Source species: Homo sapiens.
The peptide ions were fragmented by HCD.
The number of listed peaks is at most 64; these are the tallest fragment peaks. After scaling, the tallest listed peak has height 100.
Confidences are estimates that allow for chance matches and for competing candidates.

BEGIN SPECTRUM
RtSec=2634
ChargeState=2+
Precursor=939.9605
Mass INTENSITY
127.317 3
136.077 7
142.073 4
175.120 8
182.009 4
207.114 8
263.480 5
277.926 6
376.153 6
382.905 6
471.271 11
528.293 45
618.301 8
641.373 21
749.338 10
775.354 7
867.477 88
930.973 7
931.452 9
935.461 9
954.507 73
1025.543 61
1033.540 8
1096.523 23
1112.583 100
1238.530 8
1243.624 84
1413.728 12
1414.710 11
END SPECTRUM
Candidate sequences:
1) YAGSSGLMSASPELGPAQR (0.99)
Elemental formula: C79H127N23O28S
Species: Homo sapiens
Precursor neutral mass: 1877.906 Da
Stretches of unproven order: Y1-S5, G6-L7, P12-E13, P16-Q18
Fragment assignments:
mz,ion
1112.583,y11
867.477,y8
1243.624,y12
954.507,y9
1025.543,y10
528.293,y5
641.373,y6
1413.728,y14
471.271,y4
749.338,b8-H2O
931.452,precursor-NH3²⁺
207.114,a2
175.120,y1
136.077,Y immonium